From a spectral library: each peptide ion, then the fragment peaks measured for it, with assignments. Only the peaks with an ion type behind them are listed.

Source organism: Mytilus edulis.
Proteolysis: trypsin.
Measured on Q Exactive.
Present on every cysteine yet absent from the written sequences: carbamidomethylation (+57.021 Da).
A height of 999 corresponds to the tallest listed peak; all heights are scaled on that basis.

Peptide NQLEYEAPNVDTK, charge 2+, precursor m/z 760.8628
129.102 591 y1-H2O
130.085 187 y1-NH3
136.075 304 Imm-Y
147.112 338 y1
212.102 295 internal PN
226.081 567 b2-NH3
243.108 986 b2
243.131 103 internal LE
248.159 207 y2
311.169 225 internal PNV
356.190 413 b3
363.185 193 y3
426.196 363 internal PNVD
673.348 999 y6
744.384 430 y7
873.419 248 y8
1036.488 446 y9
1147.510 87 y10-H2O
1165.541 320 y10
1278.602 254 y11
How sure: 0.99

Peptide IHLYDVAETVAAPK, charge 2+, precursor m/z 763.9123
110.071 437 Imm-H
129.102 209 y1-H2O
130.086 79 y1-NH3
136.074 135 Imm-Y
147.113 151 y1
223.155 241 a2
226.154 78 y2-H2O
244.165 400 y2
251.149 999 b2
286.138 35 internal DVA
315.201 97 y3
364.233 407 b3
386.237 95 y4
392.179 37 internal LYD
642.323 36 b5
707.371 122 y13^2
741.386 27 b6
941.456 34 b8
1000.522 32 y10
1024.502 33 b9-H2O
1163.588 185 y11
1276.666 187 y12
How sure: 0.99

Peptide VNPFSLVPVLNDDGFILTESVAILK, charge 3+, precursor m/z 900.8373
197.128 280 internal VP
201.123 100 internal SL
214.118 130 b2
217.133 92 internal PF-CO
245.128 149 internal PF
258.146 72 internal SVA
260.194 223 y2
314.148 255 internal PFS-H2O
332.159 248 internal PFS
359.171 73 internal NPF
373.282 81 y3
444.316 246 y4
445.243 256 internal PFSL
544.310 327 internal PFSLV
630.415 123 y6
640.336 298 b6-H2O
654.308 134 internal PVLNDD
658.352 516 b6
757.422 251 b7
759.458 143 y7
860.508 657 y8
973.586 999 y9
1086.677 450 y10
1233.746 95 y11
1290.743 139 y12
How sure: 0.99

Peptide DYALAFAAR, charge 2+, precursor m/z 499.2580
86.096 999 Imm-L/I
88.039 58 a1
120.080 650 Imm-F
136.075 353 Imm-Y
157.133 62 internal AL-CO
158.092 99 y1-NH3
175.118 288 y1
185.128 60 internal AL
251.102 719 a2
279.096 357 b2
350.134 160 b3
464.259 175 y4
535.298 342 y5
648.380 231 y6
719.418 329 y7
How sure: 0.99